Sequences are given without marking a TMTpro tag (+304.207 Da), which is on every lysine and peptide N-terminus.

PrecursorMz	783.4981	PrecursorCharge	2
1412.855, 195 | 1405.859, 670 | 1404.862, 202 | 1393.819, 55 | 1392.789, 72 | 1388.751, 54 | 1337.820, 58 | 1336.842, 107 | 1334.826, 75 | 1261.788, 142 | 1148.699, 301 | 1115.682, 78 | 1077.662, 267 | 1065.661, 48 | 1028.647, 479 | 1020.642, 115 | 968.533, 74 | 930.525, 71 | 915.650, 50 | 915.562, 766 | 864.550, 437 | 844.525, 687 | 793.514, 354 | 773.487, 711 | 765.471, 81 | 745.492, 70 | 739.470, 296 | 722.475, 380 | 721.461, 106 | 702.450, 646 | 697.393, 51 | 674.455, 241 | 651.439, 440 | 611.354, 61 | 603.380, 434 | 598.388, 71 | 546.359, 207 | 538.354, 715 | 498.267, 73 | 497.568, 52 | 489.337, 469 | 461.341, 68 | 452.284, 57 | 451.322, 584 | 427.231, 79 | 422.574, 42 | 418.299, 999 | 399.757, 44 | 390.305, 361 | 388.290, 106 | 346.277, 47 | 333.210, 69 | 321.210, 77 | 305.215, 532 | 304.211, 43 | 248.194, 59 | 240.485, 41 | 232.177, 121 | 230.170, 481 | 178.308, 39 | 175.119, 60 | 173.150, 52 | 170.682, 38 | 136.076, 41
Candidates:
* LAGGVAAAISK (firm)
Modified residues: only the fixed ones | Calculated monoisotopic mass: 1564.9798 Da | Precursor mass error: +1.2 ppm | Share of listed intensity explained: 71% | Taxon: Mus musculus | Observed mass: 1564.982 Da | Specificity: one end was not made by the enzyme
Annotation:
1412.855, 195 n/a | 1405.859, 670 n/a | 1404.862, 202 n/a | 1393.819, 55 n/a | 1392.789, 72 n/a | 1388.751, 54 n/a | 1337.820, 58 n/a | 1336.842, 107 n/a | 1334.826, 75 n/a | 1261.788, 142 n/a | 1148.699, 301 y10 | 1115.682, 78 b10 | 1077.662, 267 y9 | 1065.661, 48 n/a | 1028.647, 479 b9 | 1020.642, 115 y8 | 968.533, 74 n/a | 930.525, 71 n/a | 915.650, 50 n/a | 915.562, 766 b8 | 864.550, 437 y6 | 844.525, 687 b7 | 793.514, 354 y5 | 773.487, 711 b6 | 765.471, 81 n/a | 745.492, 70 a6 | 739.470, 296 n/a | 722.475, 380 y4 | 721.461, 106 n/a | 702.450, 646 b5 | 697.393, 51 n/a | 674.455, 241 a5 | 651.439, 440 y3 | 611.354, 61 n/a | 603.380, 434 b4 | 598.388, 71 n/a | 546.359, 207 b3 | 538.354, 715 y2 | 498.267, 73 n/a | 497.568, 52 n/a | 489.337, 469 b2 | 461.341, 68 a2 | 452.284, 57 n/a | 451.322, 584 y1 | 427.231, 79 n/a | 422.574, 42 n/a | 418.299, 999 b1 | 399.757, 44 n/a | 390.305, 361 a1 | 388.290, 106 n/a | 346.277, 47 n/a | 333.210, 69 n/a | 321.210, 77 n/a | 305.215, 532 intact tag | 304.211, 43 n/a | 248.194, 59 n/a | 240.485, 41 n/a | 232.177, 121 n/a | 230.170, 481 n/a | 178.308, 39 n/a | 175.119, 60 n/a | 173.150, 52 n/a | 170.682, 38 n/a | 136.076, 41 n/a

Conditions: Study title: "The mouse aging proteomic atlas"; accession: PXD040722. The biological source of the sample is Mus musculus. Proteomic atlas of aging across eight mouse tissues (aorta, brain, heart, kidney, liver, lung, gastrocnemius muscle, abdominal skin) from male mice aged 6, 15, 24 and 30 months, with 4 biological replicates per age. Whole-tissue lysates and, for five tissues, a low-soluble protein-enriched fraction were analysed with TMT16plex labelling, so each multiplexed run combines all ages. Sample details: strain: C57BL/6J; genotype: wild type; mixed in run: ages 6, 15, 24 and 30 months. The digestion used trypsin. The mass spectrometer was Orbitrap Fusion Lumos.